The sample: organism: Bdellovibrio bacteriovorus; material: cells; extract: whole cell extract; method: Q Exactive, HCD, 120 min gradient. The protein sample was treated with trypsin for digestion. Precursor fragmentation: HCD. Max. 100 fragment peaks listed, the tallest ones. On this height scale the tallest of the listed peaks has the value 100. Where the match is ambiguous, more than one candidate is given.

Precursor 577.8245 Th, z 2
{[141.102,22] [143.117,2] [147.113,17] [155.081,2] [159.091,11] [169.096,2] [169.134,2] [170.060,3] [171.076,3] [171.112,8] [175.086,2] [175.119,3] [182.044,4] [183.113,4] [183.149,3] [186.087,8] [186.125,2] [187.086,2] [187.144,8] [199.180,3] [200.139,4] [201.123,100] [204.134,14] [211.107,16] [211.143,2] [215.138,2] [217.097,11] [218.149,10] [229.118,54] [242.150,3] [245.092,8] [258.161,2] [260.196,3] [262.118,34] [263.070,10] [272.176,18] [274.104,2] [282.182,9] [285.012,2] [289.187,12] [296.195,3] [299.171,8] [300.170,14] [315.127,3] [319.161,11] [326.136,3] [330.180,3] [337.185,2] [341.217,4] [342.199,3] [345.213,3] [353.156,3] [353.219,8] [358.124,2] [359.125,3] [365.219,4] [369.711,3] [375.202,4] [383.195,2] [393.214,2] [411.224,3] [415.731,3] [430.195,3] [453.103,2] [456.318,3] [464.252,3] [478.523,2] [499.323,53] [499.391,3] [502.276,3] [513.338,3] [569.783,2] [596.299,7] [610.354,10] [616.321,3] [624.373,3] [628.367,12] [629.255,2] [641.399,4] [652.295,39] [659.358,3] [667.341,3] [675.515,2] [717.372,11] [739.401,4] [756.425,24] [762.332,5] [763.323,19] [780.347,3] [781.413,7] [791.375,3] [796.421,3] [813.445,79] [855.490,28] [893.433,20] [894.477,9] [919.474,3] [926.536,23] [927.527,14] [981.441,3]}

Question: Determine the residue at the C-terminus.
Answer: Lysine, K.

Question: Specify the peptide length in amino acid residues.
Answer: Residue count: 11.

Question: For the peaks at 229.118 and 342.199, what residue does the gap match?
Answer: The peaks are 113.081 apart, matching leucine or isoleucine (L/I) with residue mass 113.084.

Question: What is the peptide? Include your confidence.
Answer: DLLGQEPLAAK [almost certain]

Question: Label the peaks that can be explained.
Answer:
ion	m/z
a2	201.123
y8	813.445
b2	229.118
y5	499.323
y7	756.425
y9	926.536
y1	147.113
b2-H2O	211.107
y3	289.187
y6	628.367
y6-H2O	610.354
y2	218.149
internal PLA	282.182
internal PLAA	353.219
internal LGQ	299.171
internal LG	171.112
internal GQ	186.087
y7-NH3	739.401
y2-H2O	200.139
y7-H2O++	369.711
y8-NH3	796.421
internal PL-CO	183.149
internal GQE	315.127
internal EPLA	411.224
b3	342.199
internal PL	211.143
internal LG-CO	143.117

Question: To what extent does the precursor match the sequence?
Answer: We calculate m/z 577.8244, so the error is +0.1 ppm.

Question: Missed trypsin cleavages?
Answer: No.

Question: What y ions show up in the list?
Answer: y1, y2, y3, y5, y6, y7, y8 and y9.

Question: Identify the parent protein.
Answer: Phytoene dehydrogenase (Bd1724, Q6MMB2, Bdellovibrio bacteriovorus), residues 285 to 295.